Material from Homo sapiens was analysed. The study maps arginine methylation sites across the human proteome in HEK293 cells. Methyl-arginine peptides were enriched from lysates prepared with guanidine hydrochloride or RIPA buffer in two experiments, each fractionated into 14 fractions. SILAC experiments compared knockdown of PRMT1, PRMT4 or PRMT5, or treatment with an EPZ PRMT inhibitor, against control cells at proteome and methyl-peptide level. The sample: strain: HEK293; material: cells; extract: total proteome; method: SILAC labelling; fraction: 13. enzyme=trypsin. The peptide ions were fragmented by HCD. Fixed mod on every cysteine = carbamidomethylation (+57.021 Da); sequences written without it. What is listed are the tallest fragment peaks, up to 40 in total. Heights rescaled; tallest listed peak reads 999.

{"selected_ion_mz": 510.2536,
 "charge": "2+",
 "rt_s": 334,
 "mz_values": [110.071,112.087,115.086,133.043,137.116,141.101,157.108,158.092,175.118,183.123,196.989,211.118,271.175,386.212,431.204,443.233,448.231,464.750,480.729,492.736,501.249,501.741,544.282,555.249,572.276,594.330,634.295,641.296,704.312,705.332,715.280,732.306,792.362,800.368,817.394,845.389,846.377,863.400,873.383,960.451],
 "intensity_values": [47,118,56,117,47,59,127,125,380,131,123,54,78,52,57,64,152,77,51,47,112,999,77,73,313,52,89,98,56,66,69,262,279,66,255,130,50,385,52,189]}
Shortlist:
  RASAGECLR [99%]
PTMs: only the fixed ones | Error: -5.1 ppm | Backbone bonds with an ion: 8 of 8 | Protein match: SRSF protein kinase 2 (SRPK2, P78362)
Marked peaks:
m/z 175.118: y_1
m/z 448.231: y_3
m/z 634.295: y_5
m/z 705.332: y_6
m/z 792.362: y_7
m/z 863.400: y_8
m/z 386.212: b_4
m/z 443.233: b_5
m/z 572.276: b_6
m/z 732.306: b_7
m/z 845.389: b_8
m/z 157.108: y_1-H2O
m/z 158.092: y_1-NH3
m/z 271.175: y_2-NH3
m/z 431.204: y_3-NH3
m/z 846.377: y_8-NH3
m/z 211.118: b_2-NH3
m/z 555.249: b_6-NH3
m/z 715.280: b_7-NH3
m/z 544.282: a_6
m/z 704.312: a_7
m/z 817.394: a_8
m/z 501.249: p-H2O^2
m/z 501.741: p-NH3^2
m/z 112.087: imm(R-NH3)
m/z 133.043: imm(C(cam))